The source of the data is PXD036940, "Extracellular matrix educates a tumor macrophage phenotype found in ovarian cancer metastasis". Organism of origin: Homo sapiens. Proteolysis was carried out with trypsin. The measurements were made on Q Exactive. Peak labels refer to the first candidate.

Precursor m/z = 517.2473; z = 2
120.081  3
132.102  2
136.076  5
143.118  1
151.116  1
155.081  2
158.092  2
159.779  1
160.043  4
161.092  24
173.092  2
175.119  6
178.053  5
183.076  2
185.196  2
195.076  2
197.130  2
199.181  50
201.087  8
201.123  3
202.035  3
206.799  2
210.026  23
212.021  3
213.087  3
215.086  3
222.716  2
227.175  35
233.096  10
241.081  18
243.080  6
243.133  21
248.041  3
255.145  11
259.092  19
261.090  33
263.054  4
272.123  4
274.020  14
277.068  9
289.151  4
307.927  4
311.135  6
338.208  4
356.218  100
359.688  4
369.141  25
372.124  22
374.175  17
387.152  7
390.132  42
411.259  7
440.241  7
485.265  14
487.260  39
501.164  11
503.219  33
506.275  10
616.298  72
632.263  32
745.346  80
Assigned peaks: y2 +AA = 161.09, y3 +Q = 289.15, b2 +LL = 227.18, b3 +E = 356.22, b4 +M = 487.26, b5 +E = 616.30, b6 +E = 745.35, y3-NH3 = 272.12, b3-H2O = 338.21, a2 = 199.18, internal EM-CO = 233.10, internal EE-H2O = 241.08, internal EM-H2O = 243.08, internal LE = 243.13, internal EE = 259.09, internal EM = 261.09, internal EEQ-H2O = 369.14, internal EME-H2O = 372.12, internal LEM = 374.18, internal EEQ = 387.15, internal EME = 390.13, internal LEME = 503.22
Candidate: LLEMEEQAA, probability 0.99
Monoisotopic mass: 1032.4798 Da
Bond coverage: 6 of 8
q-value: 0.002
Protein: Amine oxidase [copper-containing] 3 (AOC3, Q16853)
Position in protein: 568-576
Termini: one end was not made by the enzyme
Residues the ladder does not order: none